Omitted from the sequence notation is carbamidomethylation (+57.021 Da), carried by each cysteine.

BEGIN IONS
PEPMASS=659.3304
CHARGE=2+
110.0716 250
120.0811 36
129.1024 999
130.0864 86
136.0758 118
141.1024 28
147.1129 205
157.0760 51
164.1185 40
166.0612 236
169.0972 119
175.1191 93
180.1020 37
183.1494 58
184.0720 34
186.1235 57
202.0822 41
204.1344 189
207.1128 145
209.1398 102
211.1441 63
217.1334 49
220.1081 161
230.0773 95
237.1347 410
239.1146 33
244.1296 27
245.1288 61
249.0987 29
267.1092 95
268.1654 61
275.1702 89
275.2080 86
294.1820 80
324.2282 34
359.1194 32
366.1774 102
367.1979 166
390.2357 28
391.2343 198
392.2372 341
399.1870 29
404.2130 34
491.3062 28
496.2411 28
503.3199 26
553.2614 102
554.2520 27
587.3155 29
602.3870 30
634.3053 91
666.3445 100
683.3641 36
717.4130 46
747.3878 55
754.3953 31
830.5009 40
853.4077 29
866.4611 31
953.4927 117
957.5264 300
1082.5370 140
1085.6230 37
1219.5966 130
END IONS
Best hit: NDEELDVIDKK
Match probability: 90%
Mods: none | Formula: C55H92N14O23 | Matched intensity: 26% | Bond coverage: 9 of 10 | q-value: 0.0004 | Observed mass: 1316.646 Da
Fragment assignments: 147.1129 (y1) | 275.2080 (y2) | 390.2357 (y3) | 503.3199 (y4) | 602.3870 (y5) | 717.4130 (y6) | 830.5009 (y7) | 230.0773 (b2) | 359.1194 (b3) | 129.1024 (y1-H2O) | 130.0864 (y1-NH3) | 202.0822 (a2)

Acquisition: Organisms in this study: Spodoptera frugiperda and Trichoplusia ni. Recorded for this sample: strain: Sf21; material: cells; extract: tryptic peptides, high pH reversed-phase prefractionated; method: MaxQuant Andromeda peak list, HCD FTMS. Enzyme used for proteolysis: trypsin. Where isotope peaks gave a fragment's charge, it was converted to its singly charged m/z.